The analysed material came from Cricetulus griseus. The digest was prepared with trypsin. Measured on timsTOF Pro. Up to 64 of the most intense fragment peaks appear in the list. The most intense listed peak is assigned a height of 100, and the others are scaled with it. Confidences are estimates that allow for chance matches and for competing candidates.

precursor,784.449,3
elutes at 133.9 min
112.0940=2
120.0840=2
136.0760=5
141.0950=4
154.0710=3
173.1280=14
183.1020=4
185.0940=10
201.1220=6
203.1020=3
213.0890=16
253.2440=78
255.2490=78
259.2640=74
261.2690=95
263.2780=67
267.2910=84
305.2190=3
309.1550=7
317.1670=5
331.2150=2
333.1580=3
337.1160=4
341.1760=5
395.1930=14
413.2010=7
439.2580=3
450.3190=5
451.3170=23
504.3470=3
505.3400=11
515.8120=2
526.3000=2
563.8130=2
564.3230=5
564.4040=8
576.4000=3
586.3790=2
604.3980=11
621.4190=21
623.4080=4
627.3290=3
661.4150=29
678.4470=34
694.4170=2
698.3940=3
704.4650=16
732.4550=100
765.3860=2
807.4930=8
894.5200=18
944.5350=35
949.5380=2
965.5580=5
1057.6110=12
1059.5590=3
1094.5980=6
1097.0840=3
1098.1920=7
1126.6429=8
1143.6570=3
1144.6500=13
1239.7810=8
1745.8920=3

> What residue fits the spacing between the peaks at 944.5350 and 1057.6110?
With a residue mass of 113.0841, leucine or isoleucine (L/I) matches the gap of 113.0760.

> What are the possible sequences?
- (tmtpro)-ISVGAPDLSLEASEGGIK(tmtpro)	near certain, 99%

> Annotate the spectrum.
{"331.2150": "y4-NH3 2+", "413.2010": "internal PDLS", "451.3170": "y1", "564.4040": "y2", "576.4000": "a3", "586.3790": "b3-H2O", "604.3980": "b3", "621.4190": "y3", "661.4150": "b4", "678.4470": "y4", "704.4650": "a5", "732.4550": "b5", "807.4930": "y5", "894.5200": "y6", "944.5350": "b7", "965.5580": "y7", "1057.6110": "b8", "1094.5980": "y8", "1126.6429": "b9-H2O", "1144.6500": "b9"}

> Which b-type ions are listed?
b3, b4, b5, b7, b8 and b9.

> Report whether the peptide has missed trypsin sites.
Zero missed sites.

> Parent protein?
Neuroblast differentiation-associated protein AHNAK isoform X20 (Ahnak, A0A9J7GVT0), residues 5065 to 5082 (not unique: other genes encoding it, 1).

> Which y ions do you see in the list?
y1, y2, y3, y4, y5, y6, y7 and y8.